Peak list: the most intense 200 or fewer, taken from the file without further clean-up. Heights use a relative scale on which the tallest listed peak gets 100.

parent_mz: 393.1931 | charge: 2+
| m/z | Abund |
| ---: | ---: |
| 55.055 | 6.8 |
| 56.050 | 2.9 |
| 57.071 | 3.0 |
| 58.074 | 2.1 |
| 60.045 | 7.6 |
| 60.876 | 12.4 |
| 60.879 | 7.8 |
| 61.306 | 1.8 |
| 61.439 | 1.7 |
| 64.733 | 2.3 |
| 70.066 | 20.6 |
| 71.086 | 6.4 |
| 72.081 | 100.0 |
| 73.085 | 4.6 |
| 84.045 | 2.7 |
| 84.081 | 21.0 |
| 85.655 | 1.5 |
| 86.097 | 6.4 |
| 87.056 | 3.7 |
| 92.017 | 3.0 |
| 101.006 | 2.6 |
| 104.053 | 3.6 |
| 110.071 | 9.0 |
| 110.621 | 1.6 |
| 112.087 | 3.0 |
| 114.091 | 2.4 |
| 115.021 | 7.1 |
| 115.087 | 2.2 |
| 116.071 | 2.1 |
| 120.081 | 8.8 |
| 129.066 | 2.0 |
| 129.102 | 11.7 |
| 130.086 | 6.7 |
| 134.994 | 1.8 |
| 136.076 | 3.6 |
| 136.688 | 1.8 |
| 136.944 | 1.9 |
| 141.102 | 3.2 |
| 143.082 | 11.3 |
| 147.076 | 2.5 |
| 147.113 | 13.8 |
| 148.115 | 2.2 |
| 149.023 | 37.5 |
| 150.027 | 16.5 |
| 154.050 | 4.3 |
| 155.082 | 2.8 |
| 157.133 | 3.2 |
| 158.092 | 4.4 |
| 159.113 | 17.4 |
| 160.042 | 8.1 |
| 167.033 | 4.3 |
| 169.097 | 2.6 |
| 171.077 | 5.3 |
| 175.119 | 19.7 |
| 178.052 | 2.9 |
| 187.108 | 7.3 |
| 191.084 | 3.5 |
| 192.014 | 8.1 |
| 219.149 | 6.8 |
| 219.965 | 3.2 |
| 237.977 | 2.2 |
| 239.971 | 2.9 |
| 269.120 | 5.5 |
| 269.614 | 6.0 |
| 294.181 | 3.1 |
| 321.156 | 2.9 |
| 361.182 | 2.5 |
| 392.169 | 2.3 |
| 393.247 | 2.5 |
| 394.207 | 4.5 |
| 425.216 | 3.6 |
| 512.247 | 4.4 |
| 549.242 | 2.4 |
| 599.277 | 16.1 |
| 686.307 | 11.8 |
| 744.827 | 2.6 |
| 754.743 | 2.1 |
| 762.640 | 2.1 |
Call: VSSSSYR
Match confidence: 0.98
Other possibilities: none in contention
Modified residues: none
Error: +0.1 ppm
Share of listed intensity explained: 37%
Neutral mass: 784.372 Da
Peak annotations:
ion	m/z
S immonium	60.045
V immonium	72.081
V immonium 13C	73.085
R-NH3 immonium	112.087
Y immonium	136.076
y1-NH3	158.092
a2	159.113
b2-H2O	169.097
y1	175.119
b2	187.108
y2-NH3	321.156
y3	425.216
y4	512.247
y5	599.277
y6	686.307

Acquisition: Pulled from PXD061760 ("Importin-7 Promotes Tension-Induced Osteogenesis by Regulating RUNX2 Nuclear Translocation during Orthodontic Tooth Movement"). Sample organism: Rattus norvegicus. The sample: material: bone marrow mesenchymal stem cells (lysate); pull-down: IgG control; extract: immunoprecipitate. The sample was digested using trypsin. Instrument | Q Exactive. Peaks come from MaxQuant's processed lists, in which most multiply charged fragments are given as 1+.